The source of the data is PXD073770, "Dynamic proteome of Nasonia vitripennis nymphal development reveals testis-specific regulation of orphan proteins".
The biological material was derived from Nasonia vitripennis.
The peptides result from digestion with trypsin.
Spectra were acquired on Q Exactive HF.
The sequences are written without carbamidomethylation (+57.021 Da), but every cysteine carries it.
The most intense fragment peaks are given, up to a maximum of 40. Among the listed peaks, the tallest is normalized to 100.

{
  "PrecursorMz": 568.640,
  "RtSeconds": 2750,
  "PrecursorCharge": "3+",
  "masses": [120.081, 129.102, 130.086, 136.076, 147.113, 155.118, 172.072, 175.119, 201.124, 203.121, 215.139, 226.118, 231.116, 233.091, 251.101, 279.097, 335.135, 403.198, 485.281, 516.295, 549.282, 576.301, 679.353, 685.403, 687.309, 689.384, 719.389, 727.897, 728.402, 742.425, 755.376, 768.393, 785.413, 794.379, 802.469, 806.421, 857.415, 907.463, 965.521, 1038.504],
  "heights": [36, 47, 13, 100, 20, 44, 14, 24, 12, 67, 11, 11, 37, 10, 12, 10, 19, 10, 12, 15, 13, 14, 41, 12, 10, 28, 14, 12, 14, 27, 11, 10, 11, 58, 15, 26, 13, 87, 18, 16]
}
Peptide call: QATKDAGIISGLQVM[Oxidation]R
How sure: 0.90
PTMs: oxidation on M15
Formula: C71H126N22O24S
Matched intensity: 14%
Backbone bonds with an ion: 5 of 15
Protein match: Delta-aminolevulinic acid dehydratase (100120866, A0A7M7G5S9)
Peak assignments:
742.425  y7-64
806.421  y7
175.119  y1
719.389  y6
549.282  y4
485.281  y4-64
785.413  b8
768.393  b8-17
Likely co-fragmented peptide: VMLDYQVNR (2+), giving b2 231.116, y5 679.353, y6 794.379, y7 907.463, y8 1038.504